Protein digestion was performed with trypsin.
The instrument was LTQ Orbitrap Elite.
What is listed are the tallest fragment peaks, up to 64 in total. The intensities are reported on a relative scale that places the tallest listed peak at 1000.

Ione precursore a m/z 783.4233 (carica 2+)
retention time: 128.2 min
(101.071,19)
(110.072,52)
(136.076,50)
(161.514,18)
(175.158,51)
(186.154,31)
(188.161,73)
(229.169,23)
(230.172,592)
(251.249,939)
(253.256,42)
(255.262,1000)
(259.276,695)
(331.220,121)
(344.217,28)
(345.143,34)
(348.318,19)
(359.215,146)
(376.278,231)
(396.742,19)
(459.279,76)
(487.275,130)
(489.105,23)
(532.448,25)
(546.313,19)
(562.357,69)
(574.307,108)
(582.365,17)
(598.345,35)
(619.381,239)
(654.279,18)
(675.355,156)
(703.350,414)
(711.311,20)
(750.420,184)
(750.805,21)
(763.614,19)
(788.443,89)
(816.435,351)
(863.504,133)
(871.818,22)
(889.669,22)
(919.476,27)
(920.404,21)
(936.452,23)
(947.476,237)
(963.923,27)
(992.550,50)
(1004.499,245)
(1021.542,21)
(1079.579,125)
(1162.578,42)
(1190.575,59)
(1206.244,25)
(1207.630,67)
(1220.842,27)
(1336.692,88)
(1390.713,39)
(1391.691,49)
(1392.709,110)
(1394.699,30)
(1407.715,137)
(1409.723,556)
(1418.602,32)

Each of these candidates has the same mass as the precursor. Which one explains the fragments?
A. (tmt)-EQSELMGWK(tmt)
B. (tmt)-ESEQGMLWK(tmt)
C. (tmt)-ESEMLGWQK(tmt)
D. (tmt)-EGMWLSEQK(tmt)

Chosen: A ((tmt)-EQSELMGWK(tmt)). The number of matched b and y ions is 15 for A, 8 for B, 4 for C and 4 for D.

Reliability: 99%
Peaks accounted for: 101.071 -> immonium Q | 230.172 -> tag ion | 331.220 -> a1 | 345.143 -> int QSE | 359.215 -> b1 | 376.278 -> y1 | 459.279 -> a2 | 487.275 -> b2 | 546.313 -> a3 | 562.357 -> y2 | 574.307 -> b3 | 619.381 -> y3 | 675.355 -> a4 | 703.350 -> b4 | 750.420 -> y4 | 788.443 -> a5 | 816.435 -> b5 | 863.504 -> y5 | 919.476 -> a6 | 947.476 -> b6 | 992.550 -> y6 | 1004.499 -> b7 | 1079.579 -> y7 | 1162.578 -> a8 | 1190.575 -> b8